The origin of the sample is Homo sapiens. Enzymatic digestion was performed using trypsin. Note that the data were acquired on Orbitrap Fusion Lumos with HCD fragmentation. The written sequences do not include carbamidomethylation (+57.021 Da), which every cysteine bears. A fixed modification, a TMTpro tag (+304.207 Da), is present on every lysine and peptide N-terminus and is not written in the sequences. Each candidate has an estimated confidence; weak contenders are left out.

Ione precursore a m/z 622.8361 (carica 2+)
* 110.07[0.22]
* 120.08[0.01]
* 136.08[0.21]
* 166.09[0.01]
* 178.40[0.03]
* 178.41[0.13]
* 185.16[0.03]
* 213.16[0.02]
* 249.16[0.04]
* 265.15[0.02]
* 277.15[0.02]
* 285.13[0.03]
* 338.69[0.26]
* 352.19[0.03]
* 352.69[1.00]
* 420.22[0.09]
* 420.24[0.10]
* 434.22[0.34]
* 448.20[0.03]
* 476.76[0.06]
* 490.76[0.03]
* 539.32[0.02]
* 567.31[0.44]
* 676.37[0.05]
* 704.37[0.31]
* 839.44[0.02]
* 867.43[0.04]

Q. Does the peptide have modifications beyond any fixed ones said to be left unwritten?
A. No.

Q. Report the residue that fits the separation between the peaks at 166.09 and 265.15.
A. Measured gap 99.06 versus residue mass 99.07: a match to valine (V).

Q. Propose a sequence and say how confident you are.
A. DFHYIVF [99%]

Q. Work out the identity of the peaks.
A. 567.31 (b2) | 434.22 (b4²⁺) | 704.37 (b3) | 110.07 (Imm-H) | 136.08 (Imm-Y) | 420.24 (b1) | 676.37 (a3) | 867.43 (b4) | 249.16 (YI-CO internal) | 490.76 (b5²⁺) | 185.16 (IV-CO internal) | 285.13 (FH internal) | 448.20 (FHY internal) | 539.32 (a2) | 265.15 (y2) | 277.15 (YI internal) | 839.44 (a4) | 213.16 (IV internal) | 120.08 (Imm-F) | 166.09 (y1)

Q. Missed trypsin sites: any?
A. There are none.

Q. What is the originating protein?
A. Integrin alpha-6 (ITGA6, P23229), residues 199 to 205.

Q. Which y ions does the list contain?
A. y1 and y2.

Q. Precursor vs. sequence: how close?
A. Theory gives m/z 622.8354; the error is then +1.2 ppm.